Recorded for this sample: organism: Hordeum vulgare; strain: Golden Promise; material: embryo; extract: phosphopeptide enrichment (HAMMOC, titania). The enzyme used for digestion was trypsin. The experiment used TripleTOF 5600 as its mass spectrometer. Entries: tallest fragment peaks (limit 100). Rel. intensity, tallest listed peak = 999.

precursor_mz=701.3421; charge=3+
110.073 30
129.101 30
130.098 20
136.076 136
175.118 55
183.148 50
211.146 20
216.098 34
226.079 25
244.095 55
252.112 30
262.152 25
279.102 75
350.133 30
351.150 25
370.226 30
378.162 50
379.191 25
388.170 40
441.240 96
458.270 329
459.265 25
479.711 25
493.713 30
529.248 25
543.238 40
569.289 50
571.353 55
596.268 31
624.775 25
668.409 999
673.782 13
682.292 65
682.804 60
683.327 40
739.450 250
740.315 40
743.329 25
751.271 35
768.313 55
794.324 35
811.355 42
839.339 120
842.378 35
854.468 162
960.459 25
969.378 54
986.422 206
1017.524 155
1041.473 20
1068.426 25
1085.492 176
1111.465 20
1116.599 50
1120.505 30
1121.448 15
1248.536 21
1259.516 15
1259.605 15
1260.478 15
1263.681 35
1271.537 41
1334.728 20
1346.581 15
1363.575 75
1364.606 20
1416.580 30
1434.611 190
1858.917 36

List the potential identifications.
1) NEC[Carbamidomethyl]INHAFVYDAPLPVSR (near certain)

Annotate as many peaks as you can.
y1 175.118 | y2 262.152 | y4 458.270 | y5 571.353 | y6 668.409 | y7 739.450 | y7++ 370.226 | y8 854.468 | y9 1017.524 | y10 1116.599 | y11 1263.681 | y12 1334.728 | y16 1858.917 | b2 244.095 | b6 768.313 | b7 839.339 | b8 986.422 | b8++ 493.713 | b9 1085.492 | b9++ 543.238 | b10 1248.536 | b10++ 624.775 | b11 1363.575 | b11++ 682.292 | b12 1434.611 | y4-NH3 441.240 | b2-H2O 226.079 | b6-NH3 751.271 | b8-NH3 969.378 | b11-NH3++ 673.782 | b12-H2O 1416.580 | a2 216.098 | a6 740.315 | a7 811.355 | internal-PL-CO 183.148 | internal-PL 211.146 | internal-YDA 350.133 | imm(H) 110.073 | imm(Y) 136.076

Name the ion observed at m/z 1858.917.
m/z 1858.917 is y16: the last 16 residues (CINHAFVYDAPLPVSR), charge 1+.

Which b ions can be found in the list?
b2, b6, b7, b8, b9, b10, b11 and b12.

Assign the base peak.
The ion at m/z 668.409 is y6, corresponding to the last 6 residues (PLPVSR), charge 1+.